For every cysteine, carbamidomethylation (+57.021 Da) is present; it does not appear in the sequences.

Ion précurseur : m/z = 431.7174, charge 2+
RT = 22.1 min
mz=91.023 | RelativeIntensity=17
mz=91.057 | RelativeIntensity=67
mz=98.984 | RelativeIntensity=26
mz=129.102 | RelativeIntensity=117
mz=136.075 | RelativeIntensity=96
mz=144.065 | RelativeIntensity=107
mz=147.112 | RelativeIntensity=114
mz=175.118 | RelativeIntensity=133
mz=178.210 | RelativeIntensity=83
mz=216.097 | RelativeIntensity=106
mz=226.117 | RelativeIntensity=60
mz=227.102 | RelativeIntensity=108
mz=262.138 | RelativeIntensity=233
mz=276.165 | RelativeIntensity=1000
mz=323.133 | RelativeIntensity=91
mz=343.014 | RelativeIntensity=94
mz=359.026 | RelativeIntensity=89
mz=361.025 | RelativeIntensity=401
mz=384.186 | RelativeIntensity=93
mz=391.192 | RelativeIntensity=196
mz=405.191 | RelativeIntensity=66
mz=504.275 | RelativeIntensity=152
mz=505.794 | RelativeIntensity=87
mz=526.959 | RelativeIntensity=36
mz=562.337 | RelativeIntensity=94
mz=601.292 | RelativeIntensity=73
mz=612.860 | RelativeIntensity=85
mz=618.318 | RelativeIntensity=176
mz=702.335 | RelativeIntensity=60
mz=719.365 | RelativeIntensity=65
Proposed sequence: [+42.0106]-TTNLDTR
Estimated confidence: 99%
Modifications: acetylation on the N-terminus
Molecular formula: C34H59N11O15
Calculated mass: 861.4192 Da
Precursor error: +1.2 ppm
Intensity explained: 53%
Bond coverage: 6 of 6
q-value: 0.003
Protein's organism: Mycolicibacterium smegmatis
Fragment ions: 175.12 (y1), 276.17 (y2), 391.19 (y3), 504.28 (y4), 618.32 (y5), 719.37 (y6), 144.07 (b1), 601.29 (y5-NH3), 702.34 (y6-NH3), 227.10 (b2-H2O), 216.10 (internal TN)

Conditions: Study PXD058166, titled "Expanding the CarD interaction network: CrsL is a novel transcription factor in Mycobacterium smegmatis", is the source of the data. Sample source (organism): Mycolicibacterium smegmatis. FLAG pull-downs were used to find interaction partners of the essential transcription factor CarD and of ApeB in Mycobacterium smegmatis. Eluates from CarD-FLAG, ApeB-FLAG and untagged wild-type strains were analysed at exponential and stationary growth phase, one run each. Sample conditions: material: cells; genotype: CarD-FLAG; treatment: anhydrotetracycline induction; dose: 1 ng/mL anhydrotetracycline; time: stationary phase (24 h); medium: Middlebrook 7H9 with 0.2% glycerol and 0.05% Tween 80; extract: anti-FLAG immunoprecipitation eluate. Peptides were produced with trypsin as the protease. Which instrument and fragmentation? Orbitrap Fusion Lumos and HCD.